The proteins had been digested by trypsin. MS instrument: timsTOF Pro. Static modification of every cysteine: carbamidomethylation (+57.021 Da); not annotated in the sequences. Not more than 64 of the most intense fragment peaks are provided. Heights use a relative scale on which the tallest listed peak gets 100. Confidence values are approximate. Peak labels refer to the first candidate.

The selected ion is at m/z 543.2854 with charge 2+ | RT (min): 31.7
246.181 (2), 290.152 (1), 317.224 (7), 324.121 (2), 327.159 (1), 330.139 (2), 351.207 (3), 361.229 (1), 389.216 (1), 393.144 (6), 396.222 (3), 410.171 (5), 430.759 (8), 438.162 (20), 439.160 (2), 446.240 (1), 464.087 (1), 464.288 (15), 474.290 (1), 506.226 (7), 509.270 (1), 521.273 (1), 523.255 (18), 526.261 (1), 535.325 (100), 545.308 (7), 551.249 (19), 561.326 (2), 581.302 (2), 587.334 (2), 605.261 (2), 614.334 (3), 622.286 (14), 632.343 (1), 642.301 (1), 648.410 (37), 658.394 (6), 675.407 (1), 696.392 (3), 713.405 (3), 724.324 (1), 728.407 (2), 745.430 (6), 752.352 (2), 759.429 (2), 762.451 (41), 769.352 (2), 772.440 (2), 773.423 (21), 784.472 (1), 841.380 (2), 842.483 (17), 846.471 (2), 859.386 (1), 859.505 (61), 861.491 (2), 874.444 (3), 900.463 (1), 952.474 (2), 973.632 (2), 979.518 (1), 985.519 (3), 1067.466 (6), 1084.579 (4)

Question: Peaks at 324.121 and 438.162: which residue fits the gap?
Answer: Peak-to-peak difference 114.041; matches asparagine (N), residue mass 114.043.

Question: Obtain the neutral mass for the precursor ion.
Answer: The expression (m/z − 1.00728) × 2 evaluates to 1084.556 Da.

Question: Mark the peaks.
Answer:
246.181 y2
317.224 y3
464.288 y4
535.325 y5
648.410 y6
762.451 y7
859.505 y8
324.121 b3
438.162 b4
551.249 b5
622.286 b6
769.352 b7
745.430 y7-NH3
842.483 y8-NH3
605.261 b6-NH3
410.171 a4
523.255 a5
290.152 AFA internal
389.216 AFAV internal
396.222 PNIA internal
446.240 NIAF internal
614.334 PNIAFA internal

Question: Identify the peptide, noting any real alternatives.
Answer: (pyro)-QDPNIAFAVK
Confidence in the match: 99%

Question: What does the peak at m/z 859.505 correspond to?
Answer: Peak at m/z 859.505, assigned y8: the last 8 residues (PNIAFAVK), charge 1+.

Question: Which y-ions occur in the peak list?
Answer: y2, y3, y4, y5, y6, y7 and y8.

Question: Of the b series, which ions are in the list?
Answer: b3, b4, b5, b6 and b7.

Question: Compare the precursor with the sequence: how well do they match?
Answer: The expected m/z is 543.2849, making the error +0.9 ppm.